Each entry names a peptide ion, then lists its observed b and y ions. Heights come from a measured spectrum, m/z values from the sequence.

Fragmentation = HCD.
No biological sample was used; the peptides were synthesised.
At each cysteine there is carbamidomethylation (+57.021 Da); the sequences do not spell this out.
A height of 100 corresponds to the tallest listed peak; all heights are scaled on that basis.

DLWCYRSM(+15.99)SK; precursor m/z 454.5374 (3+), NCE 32
147.113 16 y1
229.118 16 b2
234.145 12 y2
381.180 1 y3
394.192 9 y6++
415.198 1 b3
468.212 4 y4
474.207 66 y7++
567.247 100 y8++
623.789 2 y9++
624.313 4 y5
787.377 15 y6
947.407 17 y7

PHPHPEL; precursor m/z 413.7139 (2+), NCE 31
132.102 2 y1
235.119 100 b2
261.145 3 y2
348.167 4 b6++
358.197 43 y3
365.188 4 y6++
469.231 14 b4
495.256 4 y4
592.309 10 y5
729.368 3 y6

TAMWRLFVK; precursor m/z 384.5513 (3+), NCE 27
147.113 36 y1
173.092 25 b2
246.181 11 y2
331.721 2 y5++
393.250 3 y3
424.761 28 y6++
490.281 100 y7++
506.334 3 y4
525.799 76 y8++
662.435 6 y5
848.514 15 y6
906.465 3 b7